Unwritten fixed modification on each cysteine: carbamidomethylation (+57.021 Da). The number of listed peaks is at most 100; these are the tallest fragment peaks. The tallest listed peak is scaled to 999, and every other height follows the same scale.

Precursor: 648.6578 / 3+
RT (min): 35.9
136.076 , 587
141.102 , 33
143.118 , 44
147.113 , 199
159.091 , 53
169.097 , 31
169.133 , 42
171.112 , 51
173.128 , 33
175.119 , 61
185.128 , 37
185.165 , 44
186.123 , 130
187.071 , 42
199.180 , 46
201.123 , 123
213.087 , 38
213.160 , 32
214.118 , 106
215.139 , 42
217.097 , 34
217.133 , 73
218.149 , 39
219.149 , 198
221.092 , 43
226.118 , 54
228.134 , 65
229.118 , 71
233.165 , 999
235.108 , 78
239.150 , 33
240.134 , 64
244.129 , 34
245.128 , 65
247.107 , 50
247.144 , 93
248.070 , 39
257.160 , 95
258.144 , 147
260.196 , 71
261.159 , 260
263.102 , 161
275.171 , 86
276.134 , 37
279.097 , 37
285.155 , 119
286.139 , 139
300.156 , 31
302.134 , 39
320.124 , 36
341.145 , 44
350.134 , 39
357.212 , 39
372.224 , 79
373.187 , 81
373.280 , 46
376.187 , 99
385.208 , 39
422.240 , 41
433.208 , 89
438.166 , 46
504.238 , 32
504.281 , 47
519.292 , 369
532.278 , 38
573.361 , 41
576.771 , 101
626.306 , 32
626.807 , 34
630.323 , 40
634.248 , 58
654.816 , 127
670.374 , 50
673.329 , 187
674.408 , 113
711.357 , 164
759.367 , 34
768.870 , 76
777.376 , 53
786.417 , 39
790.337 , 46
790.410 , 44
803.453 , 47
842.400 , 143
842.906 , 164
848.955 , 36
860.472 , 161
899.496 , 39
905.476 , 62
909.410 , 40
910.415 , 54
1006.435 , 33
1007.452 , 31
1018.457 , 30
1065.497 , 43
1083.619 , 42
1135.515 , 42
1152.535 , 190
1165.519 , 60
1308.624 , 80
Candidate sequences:
1. FLFDLGVSCKEEPFQK - 99%
Molecular formula: C90H134N20O26S
Calculated monoisotopic mass: 1942.9499 Da
Intensity explained: 48%
Bond coverage: 13 of 15
Precursor neutral mass: 1942.952 Da
Fragment ions: 147.113 y1 | 226.118 internal GVS-H2O | 233.165 a2 | 244.129 internal GVS | 257.160 y2-H2O | 258.144 y2-NH3 | 261.159 b2 | 275.171 y2 | 286.139 internal DLG | 357.212 internal LGVS | 373.187 internal PFQ | 376.187 internal LFD | 385.208 internal DLGV | 422.240 y3 | 433.208 internal FDLG | 519.292 y4 | 576.771 y9²⁺ | 626.306 y10²⁺ | 626.807 y10²⁺ isotope | 630.323 y5-H2O | 654.816 y11²⁺ | 711.357 y12²⁺ | 759.367 y6-H2O | 768.870 y13²⁺ | 777.376 y6 | 842.400 y14²⁺ | 842.906 y14²⁺ isotope | 905.476 y7 | 1065.497 y8 | 1135.515 y9-NH3 | 1152.535 y9 | 1308.624 y11

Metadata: The digesting enzyme was trypsin. How were the spectra acquired? On Q Exactive, using HCD.